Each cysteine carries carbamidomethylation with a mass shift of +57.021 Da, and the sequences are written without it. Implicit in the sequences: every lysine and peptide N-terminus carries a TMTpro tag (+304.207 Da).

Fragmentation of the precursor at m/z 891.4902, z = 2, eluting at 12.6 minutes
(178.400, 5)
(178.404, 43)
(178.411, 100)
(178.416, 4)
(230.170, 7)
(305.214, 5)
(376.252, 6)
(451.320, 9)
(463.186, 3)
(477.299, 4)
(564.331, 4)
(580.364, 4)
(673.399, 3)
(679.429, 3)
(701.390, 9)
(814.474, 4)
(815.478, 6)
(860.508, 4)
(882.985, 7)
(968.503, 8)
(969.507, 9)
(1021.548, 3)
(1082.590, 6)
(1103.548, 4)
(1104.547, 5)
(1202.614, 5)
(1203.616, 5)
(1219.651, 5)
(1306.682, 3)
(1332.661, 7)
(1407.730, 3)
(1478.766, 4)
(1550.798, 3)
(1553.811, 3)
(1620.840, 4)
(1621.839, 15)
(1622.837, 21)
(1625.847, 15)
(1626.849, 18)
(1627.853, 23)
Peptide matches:
1) ATSHICEVEK, probability 0.99
PTMs: only the fixed ones
Precursor error: +1.1 ppm
Backbone bonds with an ion: 8 of 9
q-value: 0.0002
Order not fixed by the main ion series: C6-E7
Peak labels: 305.21 [intact tag], 376.25 [b1], 451.32 [y1], 477.30 [b2], 564.33 [b3], 580.36 [y2], 673.40 [a4], 679.43 [y3], 701.39 [b4], 814.47 [b5], 968.50 [y5], 969.51 [y5 iso1], 1103.55 [b7], 1104.55 [b7 iso1], 1202.61 [b8], 1203.62 [b8 iso1]

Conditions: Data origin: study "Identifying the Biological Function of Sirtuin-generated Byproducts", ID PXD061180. The sample was sourced from Homo sapiens. Experimental condition: strain: HCT116; material: cell lysate; extract: soluble fraction after 48-58 °C heat gradient; multiplexed treatments: water control, O-acetyl-ADP-ribose, ADP-ribose, nicotinamide, NAD, AMP (1 mM each). Enzymatic digestion was performed using trypsin. Peptides were fragmented with HCD and the spectra were recorded on Orbitrap Fusion Lumos.